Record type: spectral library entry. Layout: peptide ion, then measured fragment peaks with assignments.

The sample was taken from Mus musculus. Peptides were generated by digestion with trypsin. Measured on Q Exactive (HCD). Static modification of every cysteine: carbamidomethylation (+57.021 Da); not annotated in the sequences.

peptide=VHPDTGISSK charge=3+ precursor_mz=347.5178
74.061=12 <y1(2+)>
84.045=6
84.082=31 <Imm-K-NH3>
86.097=100 <Imm-L/I>
87.056=4
102.056=9
110.072=17 <Imm-H>
129.103=25 <y1-H2O>
130.087=21 <y1-NH3>
136.076=8
142.575=6
143.118=9
147.077=4 <int. SS-CO>
147.113=31 <y1>
166.061=12
175.072=4 <int. SS>
175.119=8
209.140=5 <a2>
213.088=4 <int. PD>
216.135=6 <y2-H2O>
220.109=12
234.146=17 <y2>
237.135=36 <b2>
240.620=5
262.153=4
267.115=6
268.126=5
276.138=5
303.166=4 <y3-H2O>
321.178=52 <y3>
351.189=5
353.146=5
371.156=10 <int. PDTG>
375.236=8
391.194=6
434.262=7 <y4>
488.320=4
491.283=8 <y5>
589.273=6 <b6-H2O>
607.284=11 <b6>
Match confidence: confident